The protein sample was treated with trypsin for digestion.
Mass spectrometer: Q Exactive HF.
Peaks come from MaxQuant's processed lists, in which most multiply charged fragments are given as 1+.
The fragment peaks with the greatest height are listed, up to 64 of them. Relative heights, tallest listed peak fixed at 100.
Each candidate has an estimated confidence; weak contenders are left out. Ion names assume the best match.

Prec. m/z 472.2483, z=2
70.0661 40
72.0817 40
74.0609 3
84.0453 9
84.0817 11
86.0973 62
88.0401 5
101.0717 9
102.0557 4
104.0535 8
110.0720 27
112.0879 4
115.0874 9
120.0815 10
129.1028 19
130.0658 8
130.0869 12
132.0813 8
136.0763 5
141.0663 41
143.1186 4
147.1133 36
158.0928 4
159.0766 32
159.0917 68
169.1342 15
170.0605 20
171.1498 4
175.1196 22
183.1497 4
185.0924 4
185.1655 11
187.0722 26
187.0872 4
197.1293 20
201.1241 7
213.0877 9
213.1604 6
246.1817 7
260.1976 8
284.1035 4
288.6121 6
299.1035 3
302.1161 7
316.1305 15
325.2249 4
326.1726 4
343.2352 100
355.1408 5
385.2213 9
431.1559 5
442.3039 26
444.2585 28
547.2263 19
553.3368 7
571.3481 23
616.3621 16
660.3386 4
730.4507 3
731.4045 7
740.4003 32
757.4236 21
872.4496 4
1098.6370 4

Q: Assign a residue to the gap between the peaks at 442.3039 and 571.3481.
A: The peaks are 129.0442 apart, matching glutamate (E) with residue mass 129.0426.

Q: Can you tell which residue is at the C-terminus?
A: That is lysine (K).

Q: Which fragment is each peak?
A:
147.11 → y1
246.18 → y2
343.24 → y3
442.30 → y4
571.35 → y5
757.42 → y6
872.45 → y7
187.07 → b2
129.10 → y1-H2O
130.09 → y1-NH3
325.22 → y3-H2O
553.34 → y5-H2O
740.40 → y6-NH3
355.14 → b3-H2O
159.08 → a2
169.13 → int VP-CO
197.13 → int VP
302.12 → int DW
316.13 → int WE
326.17 → int EVP
431.16 → int DWE
70.07 → immonium P
72.08 → immonium V
84.05 → immonium E-H2O
84.08 → immonium K-NH3
88.04 → immonium D
102.06 → immonium E
159.09 → immonium W

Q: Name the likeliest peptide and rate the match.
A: ADWEVPVK [0.99]

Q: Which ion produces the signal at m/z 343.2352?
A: m/z 343.2352 is identified as y3, representing the last 3 residues (PVK), charge 1+.

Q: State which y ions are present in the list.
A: y1, y2, y3, y4, y5, y6 and y7.

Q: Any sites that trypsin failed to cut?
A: None were missed.

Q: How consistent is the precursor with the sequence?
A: Calculated m/z 472.2478 implies an error of +1.0 ppm.